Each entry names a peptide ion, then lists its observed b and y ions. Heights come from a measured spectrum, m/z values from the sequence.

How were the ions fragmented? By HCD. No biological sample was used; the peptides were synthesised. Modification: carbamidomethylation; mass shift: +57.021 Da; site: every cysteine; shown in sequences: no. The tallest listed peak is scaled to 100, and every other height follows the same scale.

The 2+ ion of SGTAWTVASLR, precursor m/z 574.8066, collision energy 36
145.061 5 b2, 175.119 14 y1, 246.108 24 b3,
288.203 3 y2, 317.146 6 b4, 375.235 10 y3,
446.272 28 y4, 503.225 3 b5, 545.341 35 y5,
604.273 1 b6, 646.388 100 y6, 832.468 83 y7,
903.505 24 y8, 1004.552 2 y9, 1061.574 1 y10

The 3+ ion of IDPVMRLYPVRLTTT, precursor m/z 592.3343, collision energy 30
120.066 5 y1, 221.113 1 y2, 229.118 14 b2,
326.171 1 b3, 394.237 4 y7(2+), 475.769 1 y8(2+),
591.346 1 y5, 610.362 1 y10(2+), 675.882 14 y11(2+),
690.414 1 y6, 712.381 1 b6, 725.416 12 y12(2+),
773.942 100 y13(2+), 787.467 14 y7, 825.465 1 b7,
831.456 16 y14(2+), 950.531 1 y8, 1063.615 1 y9

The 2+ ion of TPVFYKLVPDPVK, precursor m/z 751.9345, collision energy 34
147.113 28 y1, 199.108 22 b2, 246.181 8 y2,
298.176 32 b3, 343.234 100 y3, 445.245 22 b4,
448.284 2 y8(2+), 458.261 4 y4, 474.781 1 b8(2+),
523.308 2 b9(2+), 529.816 2 y9(2+), 555.314 59 y5,
580.821 3 b10(2+), 603.350 8 y10(2+), 608.308 9 b5,
629.348 4 b11(2+), 652.884 5 y11(2+), 654.382 15 y6,
678.882 1 b12(2+), 701.411 15 y12(2+), 736.403 9 b6,
767.466 19 y7, 849.487 16 b7, 895.561 20 y8,
948.555 22 b8, 1045.608 1 b9, 1058.625 23 y9,
1160.635 12 b10, 1205.693 20 y10, 1257.688 1 b11,
1304.761 7 y11, 1356.756 2 b12, 1401.814 1 y12

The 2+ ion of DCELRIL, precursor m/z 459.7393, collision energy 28
132.102 16 y1, 245.186 10 y2, 257.689 1 y4(2+),
276.065 39 b2, 337.650 15 b5(2+), 394.192 2 b6(2+),
401.287 30 y3, 402.226 17 y6(2+), 405.107 11 b3,
514.371 63 y4, 518.192 1 b4, 643.414 100 y5,
674.293 15 b5, 787.377 5 b6, 803.444 2 y6

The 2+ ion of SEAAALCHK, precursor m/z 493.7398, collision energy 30
147.113 4 y1, 217.082 100 b2, 284.172 20 y2,
288.119 44 b3, 314.665 3 y5(2+), 350.184 11 y6(2+),
359.156 4 b4, 385.703 26 y7(2+), 430.193 3 b5,
444.202 21 y3, 450.224 2 y8(2+), 557.286 29 y4,
628.324 53 y5, 699.361 54 y6, 770.398 85 y7

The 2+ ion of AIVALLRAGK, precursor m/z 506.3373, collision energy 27
147.113 3 y1, 185.128 63 b2, 204.134 3 y2,
275.171 5 y3, 284.197 32 b3, 329.224 3 y6(2+),
355.234 21 b4, 364.742 9 y7(2+), 369.255 2 b7(2+),
414.277 100 y8(2+), 431.272 12 y4, 468.318 7 b5,
470.819 9 y9(2+), 544.357 35 y5, 581.402 1 b6,
657.441 39 y6, 728.478 83 y7, 737.503 5 b7,
808.540 3 b8, 827.546 79 y8, 865.562 5 b9,
940.630 1 y9

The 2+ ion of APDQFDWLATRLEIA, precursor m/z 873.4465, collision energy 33
169.097 28 b2, 203.139 18 y2, 284.124 44 b3,
332.182 1 y3, 412.183 56 b4, 445.266 1 y4,
559.251 19 b5, 601.367 22 y5, 651.317 16 b11(2+),
674.278 31 b6, 702.414 43 y6, 707.859 8 b12(2+),
731.888 1 y12(2+), 772.381 33 b13(2+), 773.452 100 y7,
828.923 9 b14(2+), 837.928 11 y14(2+), 860.357 7 b7,
886.536 69 y8, 973.441 7 b8, 1044.479 3 b9,
1072.615 73 y9, 1187.642 77 y10, 1301.627 3 b11,
1334.710 53 y11, 1414.711 2 b12, 1462.769 14 y12,
1543.754 9 b13, 1577.796 26 y13, 1674.849 1 y14

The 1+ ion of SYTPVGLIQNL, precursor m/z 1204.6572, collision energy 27
374.203 12 y3, 487.287 11 y4, 548.271 7 b5,
605.293 6 b6, 657.393 13 y6, 718.377 44 b7,
831.461 33 b8, 853.514 100 y8, 954.562 28 y9,
959.520 14 b9, 1073.563 9 b10

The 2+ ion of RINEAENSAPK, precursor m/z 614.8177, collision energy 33
147.113 8 y1, 244.166 100 y2, 292.661 2 b5(2+),
315.203 5 y3, 402.235 2 y4, 414.204 3 b7(2+),
457.720 7 b8(2+), 513.278 3 b4, 584.315 5 b5,
713.358 10 b6, 827.401 7 b7, 914.433 15 b8,
985.470 85 b9

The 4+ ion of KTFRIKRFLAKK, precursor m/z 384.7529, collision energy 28
147.113 14 y1, 275.208 2 y2, 346.245 1 y3,
421.268 4 b10(3+), 436.287 11 y10(3+), 463.966 46 b11(3+),
469.970 100 y11(3+), 502.342 1 y8(2+), 595.880 1 b9(2+),
631.398 61 b10(2+), 646.404 2 b5